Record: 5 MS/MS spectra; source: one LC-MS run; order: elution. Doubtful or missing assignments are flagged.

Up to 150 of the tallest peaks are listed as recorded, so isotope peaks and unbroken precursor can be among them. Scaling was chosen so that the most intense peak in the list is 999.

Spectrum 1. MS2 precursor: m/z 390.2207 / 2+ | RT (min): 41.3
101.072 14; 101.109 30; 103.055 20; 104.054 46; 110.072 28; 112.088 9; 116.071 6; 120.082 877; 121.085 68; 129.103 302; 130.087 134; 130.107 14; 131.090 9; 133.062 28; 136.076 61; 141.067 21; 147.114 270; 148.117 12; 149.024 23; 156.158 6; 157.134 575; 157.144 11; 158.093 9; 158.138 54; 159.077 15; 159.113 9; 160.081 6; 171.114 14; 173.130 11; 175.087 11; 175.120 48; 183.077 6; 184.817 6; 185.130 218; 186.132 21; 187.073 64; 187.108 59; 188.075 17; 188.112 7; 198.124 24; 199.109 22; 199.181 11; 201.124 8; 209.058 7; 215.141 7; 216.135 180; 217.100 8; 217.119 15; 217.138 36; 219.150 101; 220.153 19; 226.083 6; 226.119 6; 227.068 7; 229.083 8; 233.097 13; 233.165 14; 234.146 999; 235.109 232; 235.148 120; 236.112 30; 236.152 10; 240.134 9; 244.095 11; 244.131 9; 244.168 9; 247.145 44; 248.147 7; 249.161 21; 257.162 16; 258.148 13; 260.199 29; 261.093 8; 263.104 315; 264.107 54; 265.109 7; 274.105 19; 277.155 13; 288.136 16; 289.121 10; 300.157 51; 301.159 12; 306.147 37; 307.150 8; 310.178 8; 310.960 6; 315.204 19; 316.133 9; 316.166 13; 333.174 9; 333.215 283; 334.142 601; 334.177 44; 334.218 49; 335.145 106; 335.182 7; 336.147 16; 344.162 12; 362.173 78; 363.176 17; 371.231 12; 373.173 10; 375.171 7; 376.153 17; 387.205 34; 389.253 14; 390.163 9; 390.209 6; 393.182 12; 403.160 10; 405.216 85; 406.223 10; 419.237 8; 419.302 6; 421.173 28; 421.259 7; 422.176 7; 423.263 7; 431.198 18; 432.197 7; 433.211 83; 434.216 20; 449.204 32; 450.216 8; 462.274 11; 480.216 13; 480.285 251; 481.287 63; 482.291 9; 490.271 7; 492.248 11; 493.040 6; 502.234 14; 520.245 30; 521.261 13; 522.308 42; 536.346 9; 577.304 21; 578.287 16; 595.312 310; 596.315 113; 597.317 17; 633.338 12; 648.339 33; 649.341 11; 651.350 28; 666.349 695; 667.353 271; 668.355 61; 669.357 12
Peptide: IADFVSK
Match confidence: 0.95
Fragment matches: y2 at 234.15, imm F at 120.08, y6 at 666.35, internal ADF at 334.14, a2 at 157.13, internal DF at 263.10, y5 at 595.31, y1-H2O at 129.10, y3 at 333.22, y6 iso1 at 667.35, y1 at 147.11, y4 at 480.29, internal DF-CO at 235.11, b2 at 185.13, y2-H2O at 216.14, y1-NH3 at 130.09, y2 iso1 at 235.15, y5 iso1 at 596.32, internal ADF iso1 at 335.15, internal FV-CO at 219.15, internal ADFV at 433.21, internal DFV at 362.17, imm F iso1 at 121.09, internal AD at 187.07, y4 iso1 at 481.29, y6 iso2 at 668.36, internal VS at 187.11, a2 iso1 at 158.14, internal DF iso1 at 264.11, b3 at 300.16, y3 iso1 at 334.22, internal FVS at 334.18, internal FV at 247.15, y2-H2O iso1 at 217.14, y6-H2O at 648.34, internal DFVS at 449.20, internal DF-CO iso1 at 236.11, imm K at 101.11, b2 iso1 at 186.13, y5-H2O at 577.30, internal ADFV iso1 at 434.22, y3-H2O at 315.20, internal FV-CO iso1 at 220.15, internal DFV iso1 at 363.18, internal AD iso1 at 188.08, y5 iso2 at 597.32, internal ADF iso2 at 336.15, y5-NH3 at 578.29, y2-NH3 at 217.12, internal AD-CO at 159.08, y1-H2O iso1 at 130.11, internal FVS-H2O at 316.17, y6 iso3 at 669.36, y1 iso1 at 148.12, b3 iso1 at 301.16, y6-H2O iso1 at 649.34, y4-H2O at 462.27, y2 iso2 at 236.15, y1-NH3 iso1 at 131.09, y4 iso2 at 482.29, internal VS-CO at 159.11, internal DF iso2 at 265.11, internal FVS iso1 at 335.18, internal VS iso1 at 188.11, internal FV iso1 at 248.15

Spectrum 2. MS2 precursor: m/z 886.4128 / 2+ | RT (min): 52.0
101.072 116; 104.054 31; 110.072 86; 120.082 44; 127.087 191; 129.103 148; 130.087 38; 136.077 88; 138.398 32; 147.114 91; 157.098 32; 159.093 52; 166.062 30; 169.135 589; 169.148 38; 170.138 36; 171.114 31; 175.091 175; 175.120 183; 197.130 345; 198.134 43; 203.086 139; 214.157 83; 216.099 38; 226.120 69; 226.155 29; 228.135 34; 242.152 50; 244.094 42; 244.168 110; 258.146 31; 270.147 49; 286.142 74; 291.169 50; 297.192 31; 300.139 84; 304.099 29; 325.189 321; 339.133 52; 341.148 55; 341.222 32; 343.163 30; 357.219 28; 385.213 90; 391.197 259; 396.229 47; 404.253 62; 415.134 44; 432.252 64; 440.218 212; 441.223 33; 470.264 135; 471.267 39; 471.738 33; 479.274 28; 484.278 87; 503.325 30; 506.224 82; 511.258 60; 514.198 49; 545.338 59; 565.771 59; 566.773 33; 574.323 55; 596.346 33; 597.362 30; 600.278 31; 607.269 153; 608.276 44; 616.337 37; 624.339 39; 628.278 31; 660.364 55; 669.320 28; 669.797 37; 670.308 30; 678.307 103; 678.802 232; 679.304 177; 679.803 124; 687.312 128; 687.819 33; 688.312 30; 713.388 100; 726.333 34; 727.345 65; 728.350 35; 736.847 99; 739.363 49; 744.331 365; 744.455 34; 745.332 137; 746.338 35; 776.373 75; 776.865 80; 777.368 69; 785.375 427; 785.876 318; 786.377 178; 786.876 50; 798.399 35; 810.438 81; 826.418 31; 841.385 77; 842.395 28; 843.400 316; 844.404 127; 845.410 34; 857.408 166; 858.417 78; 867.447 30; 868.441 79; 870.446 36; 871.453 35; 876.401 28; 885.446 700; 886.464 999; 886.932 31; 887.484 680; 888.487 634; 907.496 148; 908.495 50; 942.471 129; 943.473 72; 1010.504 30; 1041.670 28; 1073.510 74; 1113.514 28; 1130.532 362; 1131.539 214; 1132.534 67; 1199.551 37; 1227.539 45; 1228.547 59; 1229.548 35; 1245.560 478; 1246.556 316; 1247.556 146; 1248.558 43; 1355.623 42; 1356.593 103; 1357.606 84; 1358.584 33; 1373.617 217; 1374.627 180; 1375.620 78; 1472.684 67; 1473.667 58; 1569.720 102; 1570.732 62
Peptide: no peptide assigned

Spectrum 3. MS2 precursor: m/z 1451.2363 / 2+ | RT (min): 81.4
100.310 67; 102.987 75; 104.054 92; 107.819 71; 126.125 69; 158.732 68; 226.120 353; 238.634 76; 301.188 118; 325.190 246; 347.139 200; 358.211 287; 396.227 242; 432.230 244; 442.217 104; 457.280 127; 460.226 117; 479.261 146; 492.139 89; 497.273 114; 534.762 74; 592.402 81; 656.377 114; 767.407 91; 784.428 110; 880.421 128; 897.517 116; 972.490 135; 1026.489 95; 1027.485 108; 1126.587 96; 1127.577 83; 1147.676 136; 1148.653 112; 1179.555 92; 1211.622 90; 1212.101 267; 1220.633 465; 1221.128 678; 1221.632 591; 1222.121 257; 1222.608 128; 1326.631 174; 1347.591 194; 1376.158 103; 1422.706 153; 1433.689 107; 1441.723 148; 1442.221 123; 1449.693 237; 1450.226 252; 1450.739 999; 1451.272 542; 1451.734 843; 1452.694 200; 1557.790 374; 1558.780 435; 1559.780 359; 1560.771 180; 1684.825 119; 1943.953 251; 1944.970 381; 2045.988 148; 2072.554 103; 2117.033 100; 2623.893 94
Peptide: unidentified

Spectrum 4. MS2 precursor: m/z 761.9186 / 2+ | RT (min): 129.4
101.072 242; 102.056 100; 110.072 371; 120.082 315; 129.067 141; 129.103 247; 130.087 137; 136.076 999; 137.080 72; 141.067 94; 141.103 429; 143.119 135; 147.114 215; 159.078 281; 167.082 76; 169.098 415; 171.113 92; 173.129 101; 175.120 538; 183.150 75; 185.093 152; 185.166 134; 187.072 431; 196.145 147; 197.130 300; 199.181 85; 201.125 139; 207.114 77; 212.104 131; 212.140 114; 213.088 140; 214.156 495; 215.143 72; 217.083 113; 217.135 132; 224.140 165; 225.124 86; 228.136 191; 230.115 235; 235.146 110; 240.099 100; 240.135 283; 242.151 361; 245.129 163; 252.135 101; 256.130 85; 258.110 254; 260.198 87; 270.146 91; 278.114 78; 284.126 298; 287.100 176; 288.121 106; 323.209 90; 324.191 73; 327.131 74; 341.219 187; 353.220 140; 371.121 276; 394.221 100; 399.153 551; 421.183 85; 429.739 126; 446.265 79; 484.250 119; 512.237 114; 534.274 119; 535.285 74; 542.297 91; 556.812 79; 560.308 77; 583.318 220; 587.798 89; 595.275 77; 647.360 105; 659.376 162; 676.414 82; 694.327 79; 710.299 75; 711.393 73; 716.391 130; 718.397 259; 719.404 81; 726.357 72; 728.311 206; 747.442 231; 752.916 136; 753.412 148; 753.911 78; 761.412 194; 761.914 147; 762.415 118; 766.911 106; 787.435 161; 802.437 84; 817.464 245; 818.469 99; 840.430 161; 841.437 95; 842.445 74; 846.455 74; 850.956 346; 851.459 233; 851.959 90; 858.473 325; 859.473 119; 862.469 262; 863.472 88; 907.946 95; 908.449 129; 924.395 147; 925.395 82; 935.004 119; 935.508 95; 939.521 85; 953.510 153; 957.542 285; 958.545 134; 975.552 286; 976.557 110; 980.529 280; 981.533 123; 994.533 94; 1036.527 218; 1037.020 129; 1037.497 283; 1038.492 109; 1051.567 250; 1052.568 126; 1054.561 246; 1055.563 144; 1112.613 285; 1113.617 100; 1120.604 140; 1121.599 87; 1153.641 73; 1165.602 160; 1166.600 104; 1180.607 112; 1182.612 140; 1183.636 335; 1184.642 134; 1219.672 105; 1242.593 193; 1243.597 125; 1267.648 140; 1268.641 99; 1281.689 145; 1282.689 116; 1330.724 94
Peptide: unidentified

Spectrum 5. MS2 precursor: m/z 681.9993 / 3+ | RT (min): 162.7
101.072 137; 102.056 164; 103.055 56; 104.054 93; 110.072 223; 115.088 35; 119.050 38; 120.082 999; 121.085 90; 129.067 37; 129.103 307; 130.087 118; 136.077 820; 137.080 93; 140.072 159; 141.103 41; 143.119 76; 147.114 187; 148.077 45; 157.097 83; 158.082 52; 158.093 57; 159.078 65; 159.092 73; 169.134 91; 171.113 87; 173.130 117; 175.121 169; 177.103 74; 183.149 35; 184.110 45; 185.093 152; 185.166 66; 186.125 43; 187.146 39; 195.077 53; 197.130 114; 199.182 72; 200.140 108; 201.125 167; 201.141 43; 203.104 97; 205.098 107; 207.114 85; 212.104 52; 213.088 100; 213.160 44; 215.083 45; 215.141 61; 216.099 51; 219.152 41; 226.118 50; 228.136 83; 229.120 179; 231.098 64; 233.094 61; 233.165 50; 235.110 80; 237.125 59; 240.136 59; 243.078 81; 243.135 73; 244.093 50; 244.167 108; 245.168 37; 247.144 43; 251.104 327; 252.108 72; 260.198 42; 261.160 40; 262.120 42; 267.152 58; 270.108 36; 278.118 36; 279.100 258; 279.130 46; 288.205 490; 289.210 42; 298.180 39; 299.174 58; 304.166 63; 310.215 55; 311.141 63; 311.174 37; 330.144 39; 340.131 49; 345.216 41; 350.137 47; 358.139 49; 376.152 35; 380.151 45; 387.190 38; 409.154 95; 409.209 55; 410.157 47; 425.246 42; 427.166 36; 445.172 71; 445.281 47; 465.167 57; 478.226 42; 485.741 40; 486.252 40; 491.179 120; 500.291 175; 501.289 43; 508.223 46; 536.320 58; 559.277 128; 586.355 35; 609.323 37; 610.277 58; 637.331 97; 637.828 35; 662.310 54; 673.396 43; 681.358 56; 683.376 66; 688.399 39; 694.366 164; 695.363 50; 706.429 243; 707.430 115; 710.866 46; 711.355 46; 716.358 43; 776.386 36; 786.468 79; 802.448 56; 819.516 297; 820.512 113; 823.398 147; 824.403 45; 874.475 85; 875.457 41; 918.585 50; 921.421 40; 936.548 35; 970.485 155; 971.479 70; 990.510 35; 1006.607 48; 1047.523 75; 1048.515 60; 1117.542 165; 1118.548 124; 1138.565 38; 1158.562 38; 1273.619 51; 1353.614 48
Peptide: unknown

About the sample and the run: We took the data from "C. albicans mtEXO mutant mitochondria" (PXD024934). The analysed material came from Candida albicans. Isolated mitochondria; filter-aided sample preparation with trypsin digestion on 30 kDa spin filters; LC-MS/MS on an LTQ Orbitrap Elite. Recorded for this sample: material: isolated mitochondria; extract: FASP trypsin digest. Digestion: trypsin. Instrument and fragmentation method: LTQ Orbitrap Elite, HCD.